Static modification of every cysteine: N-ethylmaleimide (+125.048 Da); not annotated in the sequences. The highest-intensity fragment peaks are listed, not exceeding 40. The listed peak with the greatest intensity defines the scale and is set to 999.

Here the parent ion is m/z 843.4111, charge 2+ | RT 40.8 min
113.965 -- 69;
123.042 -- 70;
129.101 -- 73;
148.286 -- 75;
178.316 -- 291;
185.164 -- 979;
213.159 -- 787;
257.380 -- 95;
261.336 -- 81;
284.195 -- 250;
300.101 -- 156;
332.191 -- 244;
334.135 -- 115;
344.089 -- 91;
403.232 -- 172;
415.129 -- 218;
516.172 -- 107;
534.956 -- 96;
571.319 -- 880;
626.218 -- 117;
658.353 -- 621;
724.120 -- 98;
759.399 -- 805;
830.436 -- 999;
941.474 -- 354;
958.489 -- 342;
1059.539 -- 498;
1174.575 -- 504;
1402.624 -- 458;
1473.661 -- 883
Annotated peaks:
129.10	y1-H2O
185.16	a2
213.16	b2
284.20	b3
300.10	internal AC
332.19	y3
344.09	internal CD
403.23	y4
415.13	internal ACD
516.17	internal ACDT
571.32	y6
658.35	y7
759.40	y8
830.44	y9
941.47	y10-NH3
958.49	y10
1059.54	y11
1174.58	y12
1402.62	y13
1473.66	y14
Hits: {"LVACDTQATSPAANAK": "confident"}
PTMs: only the fixed ones
Formula: C70H116N20O26S
Calculated mass: 1684.8090 Da
Intensity explained: 89%
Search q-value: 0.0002
Protein match: Alpha/Beta hydrolase fold (FGENESH: predicted gene_2.626, A0A0K3CEH3)
Protein positions: 312-327
Taxon: Rhodotorula toruloides

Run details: Species listed for the study: Yarrowia lipolytica and Rhodotorula toruloides. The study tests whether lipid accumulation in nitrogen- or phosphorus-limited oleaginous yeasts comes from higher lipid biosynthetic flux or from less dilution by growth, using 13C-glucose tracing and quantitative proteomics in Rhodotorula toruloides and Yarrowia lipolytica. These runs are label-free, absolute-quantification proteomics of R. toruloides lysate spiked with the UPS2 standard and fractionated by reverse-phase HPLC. The proteins were cleaved with trypsin. Fragmentation mode: HCD.